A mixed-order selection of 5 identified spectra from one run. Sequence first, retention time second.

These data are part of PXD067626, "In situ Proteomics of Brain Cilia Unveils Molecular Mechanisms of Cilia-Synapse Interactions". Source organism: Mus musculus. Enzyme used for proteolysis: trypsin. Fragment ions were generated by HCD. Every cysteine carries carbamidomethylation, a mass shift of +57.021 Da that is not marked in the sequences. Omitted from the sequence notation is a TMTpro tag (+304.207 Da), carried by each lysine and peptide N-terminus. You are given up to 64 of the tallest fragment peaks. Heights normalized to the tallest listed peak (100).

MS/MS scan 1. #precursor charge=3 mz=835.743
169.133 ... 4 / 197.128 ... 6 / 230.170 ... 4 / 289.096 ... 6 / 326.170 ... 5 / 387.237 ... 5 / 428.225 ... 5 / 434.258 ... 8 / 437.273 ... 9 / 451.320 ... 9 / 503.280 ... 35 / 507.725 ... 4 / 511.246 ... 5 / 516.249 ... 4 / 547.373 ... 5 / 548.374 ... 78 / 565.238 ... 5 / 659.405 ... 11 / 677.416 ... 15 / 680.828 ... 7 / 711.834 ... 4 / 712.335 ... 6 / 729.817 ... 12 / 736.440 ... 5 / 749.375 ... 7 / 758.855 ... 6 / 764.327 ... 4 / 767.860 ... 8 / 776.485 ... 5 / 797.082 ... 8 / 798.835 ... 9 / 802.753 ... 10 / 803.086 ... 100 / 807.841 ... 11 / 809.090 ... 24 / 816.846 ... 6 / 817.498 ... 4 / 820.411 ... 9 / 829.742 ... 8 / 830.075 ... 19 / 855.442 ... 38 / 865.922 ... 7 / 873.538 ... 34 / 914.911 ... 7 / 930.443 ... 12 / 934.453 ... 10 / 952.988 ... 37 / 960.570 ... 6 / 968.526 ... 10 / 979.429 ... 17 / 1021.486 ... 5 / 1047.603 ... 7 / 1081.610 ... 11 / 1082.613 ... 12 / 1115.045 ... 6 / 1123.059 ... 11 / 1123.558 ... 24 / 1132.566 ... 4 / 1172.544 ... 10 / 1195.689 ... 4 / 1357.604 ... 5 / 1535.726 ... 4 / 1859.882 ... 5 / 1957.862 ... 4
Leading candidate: ES[+79.9663]PCRDSLESSPVEPK, probability 99%
Marked peaks: y1+ = 451.320, y2+ = 548.374, y3+ = 677.416, y4+ = 776.485, y5+ = 873.538, y5++ = 437.273, y6+ = 960.570, y7+ = 1047.603, y14++ = 952.988, b1+ = 434.258, b5++ = 507.725, b6++ = 565.238, b9++ = 729.817, b11++ = 816.846, b13++ = 914.911, b14+ = 1957.862, b14++ = 979.429, y3-H2O+ = 659.405, b2-H3PO4+ = 503.280, b6-H3PO4++ = 516.249, b9-H3PO4++ = 680.828, b10-H2O++ = 764.327, b11-H3PO4++ = 767.860, b11-H2O++ = 807.841, b13-H3PO4++ = 865.922, b14-H3PO4+ = 1859.882, b14-H3PO4++ = 930.443, p-H3PO4+++ = 803.086, p-H2O+++ = 829.742, p-NH3+++ = 830.075, int. PV-CO = 169.133, int. PV = 197.128, int. PVE = 326.170
RT: 41.7 min

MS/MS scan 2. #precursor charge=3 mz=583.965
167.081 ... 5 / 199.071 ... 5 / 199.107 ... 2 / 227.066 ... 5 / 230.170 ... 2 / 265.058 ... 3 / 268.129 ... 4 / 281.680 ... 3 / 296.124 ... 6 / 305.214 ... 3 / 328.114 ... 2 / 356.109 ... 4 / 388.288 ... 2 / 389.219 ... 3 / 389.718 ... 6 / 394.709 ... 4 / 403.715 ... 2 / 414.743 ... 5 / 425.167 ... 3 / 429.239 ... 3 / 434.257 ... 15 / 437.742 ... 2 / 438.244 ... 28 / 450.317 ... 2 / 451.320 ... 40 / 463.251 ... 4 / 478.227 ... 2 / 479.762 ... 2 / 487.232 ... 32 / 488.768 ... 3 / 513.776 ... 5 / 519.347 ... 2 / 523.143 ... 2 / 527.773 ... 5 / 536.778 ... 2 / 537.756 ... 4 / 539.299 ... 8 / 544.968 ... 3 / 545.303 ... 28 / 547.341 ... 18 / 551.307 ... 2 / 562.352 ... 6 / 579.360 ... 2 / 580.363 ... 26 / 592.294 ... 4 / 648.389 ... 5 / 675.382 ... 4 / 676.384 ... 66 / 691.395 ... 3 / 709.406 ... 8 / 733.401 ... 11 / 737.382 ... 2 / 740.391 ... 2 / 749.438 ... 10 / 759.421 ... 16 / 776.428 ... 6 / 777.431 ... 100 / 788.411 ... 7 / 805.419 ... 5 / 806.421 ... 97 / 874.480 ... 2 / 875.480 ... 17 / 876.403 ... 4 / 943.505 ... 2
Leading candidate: ELETPS[+79.9663]EEK, probability 99%
Marked peaks: y1+ = 451.320, y2+ = 580.363, y3+ = 709.406, y4+ = 876.403, y5++ = 487.232, y6++ = 537.756, b1+ = 434.257, b2+ = 547.341, b3+ = 676.384, b4+ = 777.431, b5+ = 874.480, y2-H2O+ = 562.352, y2-H2O++ = 281.680, y3-H2O+ = 691.395, y4-H3PO4++ = 389.718, y5-H3PO4+ = 875.480, y5-H3PO4++ = 438.244, y5-H2O++ = 478.227, y6-H3PO4++ = 488.768, b4-H2O+ = 759.421, b6-H3PO4+ = 943.505, a2+ = 519.347, a3+ = 648.389, a4+ = 749.438, p-H3PO4+++ = 551.307, int. TP = 199.107, int. PS[+79.9663] = 265.058, int. PS[+79.9663]EE = 523.143, intact tag = 305.214
RT: 38.1 min

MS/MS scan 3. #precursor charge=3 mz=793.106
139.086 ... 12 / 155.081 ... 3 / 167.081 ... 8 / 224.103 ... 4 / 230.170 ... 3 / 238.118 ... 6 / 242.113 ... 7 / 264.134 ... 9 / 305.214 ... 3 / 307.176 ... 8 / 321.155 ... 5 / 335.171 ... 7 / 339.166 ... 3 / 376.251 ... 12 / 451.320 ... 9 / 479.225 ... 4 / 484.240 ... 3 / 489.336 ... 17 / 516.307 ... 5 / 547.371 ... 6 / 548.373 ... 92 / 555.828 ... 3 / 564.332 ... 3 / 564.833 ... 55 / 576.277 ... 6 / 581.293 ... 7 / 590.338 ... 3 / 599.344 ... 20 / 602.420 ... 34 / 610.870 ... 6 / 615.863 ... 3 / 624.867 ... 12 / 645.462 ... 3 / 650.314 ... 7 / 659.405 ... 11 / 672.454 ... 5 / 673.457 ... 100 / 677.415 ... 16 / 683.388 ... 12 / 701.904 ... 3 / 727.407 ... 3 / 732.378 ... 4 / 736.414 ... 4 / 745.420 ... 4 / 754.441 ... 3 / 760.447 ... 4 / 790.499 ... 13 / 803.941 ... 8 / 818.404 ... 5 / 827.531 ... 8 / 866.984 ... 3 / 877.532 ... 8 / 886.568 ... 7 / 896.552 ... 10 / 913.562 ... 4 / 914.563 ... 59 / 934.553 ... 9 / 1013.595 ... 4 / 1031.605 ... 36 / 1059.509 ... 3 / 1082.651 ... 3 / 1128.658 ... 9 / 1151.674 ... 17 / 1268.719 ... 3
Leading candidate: AILAPGSPAS[+79.9663]PPGSLEPK, probability 99%
Marked peaks: y1+ = 451.320, y2+ = 548.373, y3+ = 677.415, y4+ = 790.499, y5+ = 877.532, y6+ = 934.553, y7+ = 1031.605, y7++ = 516.307, y8+ = 1128.658, y8++ = 564.833, y11++ = 732.378, b1+ = 376.251, b2+ = 489.336, b3+ = 602.420, b4+ = 673.457, b6+ = 827.531, b7+ = 914.563, b9+ = 1082.651, y3-H2O+ = 659.405, y7-H2O+ = 1013.595, y8-H2O++ = 555.828, y9-H3PO4++ = 599.344, y10-H3PO4+ = 1268.719, y11-H3PO4++ = 683.388, y14-H3PO4++ = 803.941, b7-H2O+ = 896.552, b10-H3PO4+ = 1151.674, a4+ = 645.462, a7+ = 886.568, p-H3PO4+++ = 760.447, int. PG = 155.081, int. PGS-H2O = 224.103, int. PGS = 242.113, int. PGSP = 339.166, int. PGSLE = 484.240, int. PPGSLE = 581.293, intact tag = 305.214
RT: 64.0 min

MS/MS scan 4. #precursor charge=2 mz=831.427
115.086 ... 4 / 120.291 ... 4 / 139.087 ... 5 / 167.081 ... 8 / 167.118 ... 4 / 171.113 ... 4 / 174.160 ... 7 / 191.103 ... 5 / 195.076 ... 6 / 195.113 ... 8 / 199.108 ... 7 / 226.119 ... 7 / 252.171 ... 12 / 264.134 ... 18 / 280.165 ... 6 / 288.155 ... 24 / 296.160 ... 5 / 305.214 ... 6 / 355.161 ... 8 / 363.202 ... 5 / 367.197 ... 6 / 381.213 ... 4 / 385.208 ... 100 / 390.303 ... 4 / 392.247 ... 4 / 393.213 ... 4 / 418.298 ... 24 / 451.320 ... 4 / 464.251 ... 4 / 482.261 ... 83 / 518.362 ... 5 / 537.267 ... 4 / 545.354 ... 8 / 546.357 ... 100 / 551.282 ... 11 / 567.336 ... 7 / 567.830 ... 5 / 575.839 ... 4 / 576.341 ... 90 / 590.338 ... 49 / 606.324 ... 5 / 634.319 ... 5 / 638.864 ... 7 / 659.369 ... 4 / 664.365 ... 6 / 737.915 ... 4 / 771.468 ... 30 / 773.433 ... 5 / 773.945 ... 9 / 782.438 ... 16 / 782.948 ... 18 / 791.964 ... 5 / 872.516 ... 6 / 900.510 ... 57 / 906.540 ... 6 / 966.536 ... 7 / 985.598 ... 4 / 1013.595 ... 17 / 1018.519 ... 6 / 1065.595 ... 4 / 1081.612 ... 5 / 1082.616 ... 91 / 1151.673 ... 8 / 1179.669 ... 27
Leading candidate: LQPQEIS[+79.9663]PPPTA, probability 99%
Marked peaks: y2+ = 191.103, y3+ = 288.155, y4+ = 385.208, y5+ = 482.261, b1+ = 418.298, b2+ = 546.357, b4+ = 771.468, b5+ = 900.510, b6+ = 1013.595, y4-H2O+ = 367.197, y5-H2O+ = 464.251, y6-H3PO4+ = 551.282, y7-H3PO4+ = 664.365, y10-H3PO4+ = 1018.519, b7-H3PO4+ = 1082.616, b8-H3PO4+ = 1179.669, a1+ = 390.303, a2+ = 518.362, a5+ = 872.516, a6+ = 985.598, p-H3PO4++ = 782.438, int. PP-CO = 167.118, int. PT-CO = 171.113, int. PP = 195.113, int. PT = 199.108, int. QP = 226.119, int. PPT = 296.160, int. PQE = 355.161, int. PPPT = 393.213, intact tag = 305.214
RT: 49.5 min

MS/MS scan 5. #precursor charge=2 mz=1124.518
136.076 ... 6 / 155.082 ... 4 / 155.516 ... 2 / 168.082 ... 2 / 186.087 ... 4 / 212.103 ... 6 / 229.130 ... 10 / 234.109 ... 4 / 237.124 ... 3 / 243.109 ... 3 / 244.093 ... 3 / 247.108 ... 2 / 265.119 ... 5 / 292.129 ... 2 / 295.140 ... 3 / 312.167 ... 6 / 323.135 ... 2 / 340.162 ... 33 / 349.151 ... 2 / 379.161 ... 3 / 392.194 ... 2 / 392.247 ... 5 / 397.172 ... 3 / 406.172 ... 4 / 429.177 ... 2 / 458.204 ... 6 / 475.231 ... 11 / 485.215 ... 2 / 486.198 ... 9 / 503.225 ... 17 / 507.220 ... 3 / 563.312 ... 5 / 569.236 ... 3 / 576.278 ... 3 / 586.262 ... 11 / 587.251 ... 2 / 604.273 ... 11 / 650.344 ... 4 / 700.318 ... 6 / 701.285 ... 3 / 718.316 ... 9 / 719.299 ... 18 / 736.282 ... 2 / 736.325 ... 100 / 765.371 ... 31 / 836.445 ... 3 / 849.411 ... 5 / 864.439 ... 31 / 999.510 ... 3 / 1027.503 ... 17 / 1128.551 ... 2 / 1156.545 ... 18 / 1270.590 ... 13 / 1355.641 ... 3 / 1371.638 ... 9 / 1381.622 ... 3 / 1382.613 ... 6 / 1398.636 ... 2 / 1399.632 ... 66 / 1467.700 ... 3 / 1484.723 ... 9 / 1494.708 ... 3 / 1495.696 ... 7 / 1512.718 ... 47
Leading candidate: SGNSDVYENEIPGGQYTN, probability 99%
Marked peaks: y2+ = 234.109, y3+ = 397.172, y7+ = 736.325, y8+ = 849.411, b1+ = 392.247, b3+ = 563.312, b4+ = 650.344, b5+ = 765.371, b6+ = 864.439, b7+ = 1027.503, b8+ = 1156.545, b9+ = 1270.590, b10+ = 1399.632, b11+ = 1512.718, y3-H2O+ = 379.161, y4-H2O+ = 507.220, y7-H2O+ = 718.316, y7-NH3+ = 719.299, b10-H2O+ = 1381.622, b10-NH3+ = 1382.613, b11-H2O+ = 1494.708, b11-NH3+ = 1495.696, a6+ = 836.445, a7+ = 999.510, a8+ = 1128.551, a10+ = 1371.638, a11+ = 1484.723, int. PG = 155.082, int. GQ = 186.087, int. PGG = 212.103, int. YT-CO = 237.124, int. GGQ = 243.109, int. EN = 244.093, int. YT-H2O = 247.108, int. YT = 265.119, int. QY = 292.129, int. PGGQ = 340.162, int. GQY = 349.151, int. GGQY = 406.172, int. PGGQY = 503.225, int. PGGQYT = 604.273, immonium Y = 136.076
RT: 44.3 min